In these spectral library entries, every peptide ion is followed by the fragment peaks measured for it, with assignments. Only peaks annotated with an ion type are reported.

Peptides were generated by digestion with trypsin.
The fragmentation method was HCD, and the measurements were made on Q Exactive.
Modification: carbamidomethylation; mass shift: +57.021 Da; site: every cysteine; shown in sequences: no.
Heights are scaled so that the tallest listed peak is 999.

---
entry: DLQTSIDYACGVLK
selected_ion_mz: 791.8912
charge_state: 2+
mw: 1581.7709
mzs: [129.103,130.087,136.077,147.113,201.124,212.103,229.119,230.113,242.151,260.198,317.130,357.178,416.286,440.217,458.229,527.249,576.320,647.360,668.834,810.421,925.448,1038.534,1125.566,1226.615]
intensities: [162,94,150,169,999,157,360,150,107,254,60,262,160,94,120,142,230,287,135,330,713,285,399,459]
ion: ["y1-H2O","y1-NH3","Imm-Y","y1","a2","int. QT-H2O","b2","int. QT","int. LQ","y2","int. CGV","b3","y4","b4-H2O","b4","b5-H2O","y5","y6","y12-H2O^2+","y7","y8","y9","y10","y11"]
Confidence in the match: confident, 99%

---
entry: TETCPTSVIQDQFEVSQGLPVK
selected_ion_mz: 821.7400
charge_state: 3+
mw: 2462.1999
mzs: [169.134,197.128,199.108,203.103,216.098,231.097,242.150,244.094,246.182,262.086,273.120,277.118,314.135,332.145,343.234,357.176,359.139,372.150,385.209,386.205,446.171,456.318,474.163,492.175,498.293,513.340,520.204,624.369,626.354,641.399,672.267,728.431,728.876,777.303,827.500,858.366,876.379,938.531,956.543,971.453,989.462,1103.610,1214.649,1231.660,1346.695,1474.751]
intensities: [171,119,39,103,77,211,113,162,71,82,103,104,103,96,999,68,66,83,85,46,41,128,108,99,55,225,37,58,46,88,46,480,45,49,335,204,151,42,387,81,60,322,51,59,139,64]
ion: ["int. PV-CO","int. PV","int. PT","a2","int. SQ","b2","int. IQ","int. QD","y2","int. TC","int. SQG","int. FE","b3-H2O","b3","y3","int. IQD","int. TCP","int. QDQ","int. PTSV","int. SQGL","int. CPTS","y4","b4-H2O","b4","int. PTSVI","y5","int. DQFE","y6-NH3","int. PTSVIQ","y6","b6-H2O","y7","y13-H2O^2+","b7","y8","b8-H2O","b8","y9-H2O","y9","b9-H2O","b9","y10","y11-NH3","y11","y12","y13"]
Confidence in the match: confident, 99%

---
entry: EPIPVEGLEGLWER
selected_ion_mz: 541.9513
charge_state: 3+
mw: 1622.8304
mzs: [159.091,175.119,209.093,304.159,326.170,383.190,419.231,490.241,496.275,518.295,603.320,625.320,660.346,722.379,771.379,789.390]
intensities: [262,383,84,409,341,500,88,842,197,186,155,193,999,210,195,646]
ion: ["Imm-W","y1","b2-H2O","y2","int. PVE","int. PVEG","b4-H2O","y3","int. PVEGL","b5-H2O","y4","int. PVEGLE","y5","b7","y6-H2O","y6"]
Confidence in the match: confident, 99%

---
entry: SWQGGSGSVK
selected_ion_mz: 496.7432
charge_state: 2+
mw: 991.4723
mzs: [72.081,84.044,84.081,101.071,115.050,129.102,130.086,147.113,159.092,246.124,246.181,274.118,351.182,390.233,534.286,591.310,701.354,702.343,719.365]
intensities: [142,239,189,465,265,282,175,295,102,999,89,640,172,62,73,588,73,299,310]
ion: ["Imm-V","Imm-Q-NH3","Imm-K-NH3","Imm-Q","int. GG","y1-H2O","y1-NH3","y1","Imm-W","a2","y2","b2","y8-H2O^2+","y4","y6","y7","y8-H2O","y8-NH3","y8"]
Confidence in the match: confident, 99%

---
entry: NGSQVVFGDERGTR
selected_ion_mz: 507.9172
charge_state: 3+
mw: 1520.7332
mzs: [120.081,127.051,144.077,145.061,155.046,171.150,172.072,175.120,199.145,200.139,216.098,228.135,241.093,242.078,259.106,309.670,333.188,395.694,469.231,518.765,568.299,623.323,623.815,632.327,632.830,675.843,704.360,773.358,920.430]
intensities: [271,127,197,65,66,70,309,157,123,101,111,109,120,67,70,715,78,75,530,999,700,95,228,217,260,252,232,117,102]
ion: ["Imm-F","int. GS-H2O","a2","int. GS","b2-NH3","int. VV-CO","b2","y1","int. VV","int. QV-CO","int. SQ","int. QV","b3-H2O","b3-NH3","b3","y5^2+","y3","y7^2+","y8^2+","y9^2+","y10^2+","y11-H2O^2+","y11-NH3^2+","y11^2+","y11^2+ M+1","y12^2+","y13^2+","y7-NH3","y8-NH3"]
Confidence in the match: confident, 99%